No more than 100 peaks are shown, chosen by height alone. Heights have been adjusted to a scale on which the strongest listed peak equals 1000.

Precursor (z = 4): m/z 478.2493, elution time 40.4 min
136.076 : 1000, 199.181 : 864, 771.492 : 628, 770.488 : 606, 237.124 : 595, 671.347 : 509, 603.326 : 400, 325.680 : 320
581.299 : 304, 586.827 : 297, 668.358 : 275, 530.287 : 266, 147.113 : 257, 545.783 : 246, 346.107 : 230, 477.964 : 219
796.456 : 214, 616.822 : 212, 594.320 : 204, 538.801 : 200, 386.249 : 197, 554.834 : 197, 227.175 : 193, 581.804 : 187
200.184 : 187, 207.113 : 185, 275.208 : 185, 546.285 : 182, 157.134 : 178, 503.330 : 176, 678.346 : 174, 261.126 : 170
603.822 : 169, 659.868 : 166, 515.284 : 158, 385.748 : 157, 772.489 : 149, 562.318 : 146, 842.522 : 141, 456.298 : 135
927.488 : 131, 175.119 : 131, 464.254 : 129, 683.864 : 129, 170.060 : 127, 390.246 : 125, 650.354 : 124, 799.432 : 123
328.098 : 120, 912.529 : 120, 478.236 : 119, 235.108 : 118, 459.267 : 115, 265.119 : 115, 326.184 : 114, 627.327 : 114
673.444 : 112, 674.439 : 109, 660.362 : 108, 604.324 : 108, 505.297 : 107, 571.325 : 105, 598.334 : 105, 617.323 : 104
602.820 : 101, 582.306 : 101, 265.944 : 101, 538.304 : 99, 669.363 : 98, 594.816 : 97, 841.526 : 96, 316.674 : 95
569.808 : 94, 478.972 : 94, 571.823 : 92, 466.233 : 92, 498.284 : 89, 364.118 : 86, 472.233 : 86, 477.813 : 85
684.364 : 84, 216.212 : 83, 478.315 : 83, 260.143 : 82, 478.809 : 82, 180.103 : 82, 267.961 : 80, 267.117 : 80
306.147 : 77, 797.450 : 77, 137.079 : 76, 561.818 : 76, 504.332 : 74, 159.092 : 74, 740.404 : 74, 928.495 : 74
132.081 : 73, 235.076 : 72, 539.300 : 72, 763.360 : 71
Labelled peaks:
- 136.08: imm(Y)
- 325.68: y5-H2O++
- 581.30: y9++
- 668.36: y5
- 147.11: y1
- 545.78: y8++
- 796.46: y6
- 616.82: y10++
- 581.80: y9++ isotope
- 275.21: y2
- 546.29: y8++ isotope
- 157.13: a2
- 678.35: b6
- 515.28: b5
- 927.49: y7
- 464.25: y7++
- 650.35: y5-H2O
- 326.18: y5-H2O++ isotope
- 505.30: y4
- 617.32: y10++ isotope
- 582.31: y9++ 2nd isotope
- 669.36: y5 isotope
- 306.15: int. YAA
- 137.08: imm(Y) isotope
- 928.50: y7 isotope
Matches:
- ALKDSYAAYMKYTEKK | secure, 99%
Modified residues: none
Molecular formula: C87H136N20O26S
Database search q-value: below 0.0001
Protein: Imm downregulated 23 (Esi_0085_0010, D7G7Q2)
Position in protein: 147-162
Protein's organism: Ectocarpus siliculosus
Neutral mass: 1908.968 Da
Stretches of unproven order: A1-S5, T13-E14

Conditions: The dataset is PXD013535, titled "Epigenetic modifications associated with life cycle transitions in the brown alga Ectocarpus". This one is from Ectocarpus siliculosus. Experimental condition: strain: Ec32; material: histones from isolated nuclei; extract: acid-extracted histones, SDS-PAGE gel band, protease digest. Peptides were produced with trypsin as the protease. Instrument: Q Exactive HF-X (fragmentation by HCD).